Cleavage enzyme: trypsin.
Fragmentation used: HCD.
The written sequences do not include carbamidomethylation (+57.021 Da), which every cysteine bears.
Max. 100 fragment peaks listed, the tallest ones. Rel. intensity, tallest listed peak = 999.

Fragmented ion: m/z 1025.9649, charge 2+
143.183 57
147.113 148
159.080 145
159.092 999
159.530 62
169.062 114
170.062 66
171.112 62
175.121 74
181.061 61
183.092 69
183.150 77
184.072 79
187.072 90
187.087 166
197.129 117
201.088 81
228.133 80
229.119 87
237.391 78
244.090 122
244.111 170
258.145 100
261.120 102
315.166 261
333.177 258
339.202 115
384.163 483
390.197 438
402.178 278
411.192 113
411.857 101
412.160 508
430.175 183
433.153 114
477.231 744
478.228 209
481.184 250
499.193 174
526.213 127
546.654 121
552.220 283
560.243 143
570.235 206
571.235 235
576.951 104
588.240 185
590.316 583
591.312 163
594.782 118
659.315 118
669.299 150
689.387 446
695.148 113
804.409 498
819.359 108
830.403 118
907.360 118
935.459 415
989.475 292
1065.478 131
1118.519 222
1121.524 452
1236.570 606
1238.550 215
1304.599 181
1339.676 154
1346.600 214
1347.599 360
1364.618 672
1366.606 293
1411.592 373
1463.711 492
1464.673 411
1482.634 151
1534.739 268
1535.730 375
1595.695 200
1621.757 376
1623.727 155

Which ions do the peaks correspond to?
147.113 (y1), 333.177 (y3), 390.197 (y4), 477.231 (y5), 590.316 (y6), 689.387 (y7), 804.409 (y8), 935.459 (y9), 1121.524 (y10), 1236.570 (y11), 1364.618 (y12), 1463.711 (y13), 1534.739 (y14), 1621.757 (y15), 187.072 (b2), 244.090 (b3), 430.175 (b4), 588.240 (b6), 258.145 (y2-H2O), 315.166 (y3-H2O), 1346.600 (y12-H2O), 1347.599 (y12-NH3), 169.062 (b2-H2O), 412.160 (b4-H2O), 499.193 (b5-H2O), 570.235 (b6-H2O), 669.299 (b7-H2O), 159.080 (a2), 402.178 (a4), 171.112 (internal-AV), 228.133 (internal-VQ), 433.153 (internal-DWM), 159.092 (Imm-W), 1535.730 (y14 isotope)

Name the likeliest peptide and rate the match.
EGGWSAVQDWMDVLSGGEK (very high)

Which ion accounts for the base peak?
You are looking at Imm-W at m/z 159.092, which corresponds to the immonium ion of tryptophan.

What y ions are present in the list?
y1, y3, y4, y5, y6, y7, y8, y9, y10, y11, y12, y13, y14 and y15.